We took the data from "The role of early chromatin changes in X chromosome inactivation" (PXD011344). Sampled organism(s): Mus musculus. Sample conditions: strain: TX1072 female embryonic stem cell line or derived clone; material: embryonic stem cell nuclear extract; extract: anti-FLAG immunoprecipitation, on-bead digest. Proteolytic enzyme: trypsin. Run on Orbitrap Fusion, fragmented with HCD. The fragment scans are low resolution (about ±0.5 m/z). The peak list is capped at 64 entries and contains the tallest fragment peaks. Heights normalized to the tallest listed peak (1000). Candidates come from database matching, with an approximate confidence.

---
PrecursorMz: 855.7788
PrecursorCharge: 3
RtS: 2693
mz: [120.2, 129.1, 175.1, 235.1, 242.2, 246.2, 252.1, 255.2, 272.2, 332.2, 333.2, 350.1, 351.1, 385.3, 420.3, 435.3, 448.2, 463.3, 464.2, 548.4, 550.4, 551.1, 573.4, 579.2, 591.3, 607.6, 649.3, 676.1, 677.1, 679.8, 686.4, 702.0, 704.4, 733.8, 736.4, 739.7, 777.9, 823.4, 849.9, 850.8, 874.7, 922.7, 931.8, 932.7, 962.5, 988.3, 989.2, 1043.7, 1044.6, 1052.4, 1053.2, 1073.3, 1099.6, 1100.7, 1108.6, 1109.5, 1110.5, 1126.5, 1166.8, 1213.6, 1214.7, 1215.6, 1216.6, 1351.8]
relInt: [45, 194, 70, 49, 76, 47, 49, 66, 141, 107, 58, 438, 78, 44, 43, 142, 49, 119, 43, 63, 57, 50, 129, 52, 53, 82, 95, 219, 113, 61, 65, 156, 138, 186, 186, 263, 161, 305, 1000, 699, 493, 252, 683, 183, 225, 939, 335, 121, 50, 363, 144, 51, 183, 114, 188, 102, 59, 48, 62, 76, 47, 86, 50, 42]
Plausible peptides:
  FSDLKLNGPQDHNHLLYSTIPR | 99%
Modifications: none
Monoisotopic mass: 2564.3136 Da
Precursor error: +0.4 ppm
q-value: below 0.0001
Ions assigned: 175.1 y1, 235.1 b2, 255.2 y2-NH3, 272.2 y2, 332.2 b3-H2O, 350.1 b3, 351.1 b3 M+1, 385.3 y3, 435.3 a4, 463.3 b4, 464.2 b4 M+1, 550.4 y9++, 573.4 y5, 591.3 b5, 607.6 y10++, 676.1 y11++, 686.4 b6-H2O, 702.0 y18+++, 704.4 b6, 736.4 y6, 739.7 y19+++, 777.9 y20+++, 874.7 y15++, 922.7 y16-H2O++, 931.8 y16++, 962.5 y8, 988.3 y17++, 1052.4 y18++, 1099.6 y9, 1100.7 y9 M+1, 1108.6 y19++, 1213.6 y10, 1214.7 y10 M+1, 1215.6 b11, 1216.6 b11 M+1